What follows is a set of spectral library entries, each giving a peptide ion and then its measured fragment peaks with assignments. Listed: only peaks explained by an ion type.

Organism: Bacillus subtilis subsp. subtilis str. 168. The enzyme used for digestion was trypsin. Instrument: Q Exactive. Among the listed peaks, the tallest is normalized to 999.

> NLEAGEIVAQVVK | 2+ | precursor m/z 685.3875
m/z:101.071; int:49; assignment:imm Q
m/z:102.055; int:98; assignment:imm E
m/z:129.102; int:106; assignment:y1-18
m/z:130.087; int:87; assignment:y1-17
m/z:143.118; int:195; assignment:int. VA-28
m/z:147.113; int:142; assignment:y1
m/z:171.113; int:167; assignment:int. VA
m/z:187.072; int:58; assignment:int. GE
m/z:200.140; int:999; assignment:a2
m/z:211.108; int:138; assignment:b2-17
m/z:215.139; int:63; assignment:int. LE-28
m/z:228.134; int:703; assignment:b2
m/z:243.134; int:67; assignment:int. LE
m/z:246.181; int:67; assignment:y2
m/z:300.154; int:109; assignment:int. GEI
m/z:340.152; int:66; assignment:b3-17
m/z:345.249; int:57; assignment:y3
m/z:357.177; int:311; assignment:b3
m/z:428.215; int:54; assignment:b4
m/z:473.307; int:61; assignment:y4
m/z:544.345; int:129; assignment:y5
m/z:643.414; int:167; assignment:y6
m/z:756.502; int:124; assignment:y7
m/z:942.564; int:338; assignment:y9
m/z:1013.599; int:421; assignment:y10
m/z:1142.642; int:399; assignment:y11
Estimated probability: 99%

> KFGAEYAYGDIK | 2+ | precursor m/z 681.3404
m/z:101.108; int:45; assignment:a1
m/z:120.081; int:93; assignment:imm F
m/z:129.102; int:999; assignment:y1-18
m/z:130.087; int:194; assignment:y1-17
m/z:136.076; int:76; assignment:imm Y
m/z:147.113; int:388; assignment:y1
m/z:201.088; int:26; assignment:int. AE
m/z:248.177; int:24; assignment:a2
m/z:259.142; int:24; assignment:b2-17
m/z:260.197; int:454; assignment:y2
m/z:276.170; int:28; assignment:b2
m/z:336.120; int:77; assignment:int. YGD
m/z:432.241; int:60; assignment:y4
m/z:595.306; int:52; assignment:y5
m/z:666.347; int:30; assignment:y6
m/z:829.413; int:81; assignment:y7
m/z:1029.481; int:28; assignment:y9
m/z:1086.515; int:238; assignment:y10
m/z:1102.481; int:122; assignment:b10
m/z:1233.577; int:162; assignment:y11
Estimated probability: 99%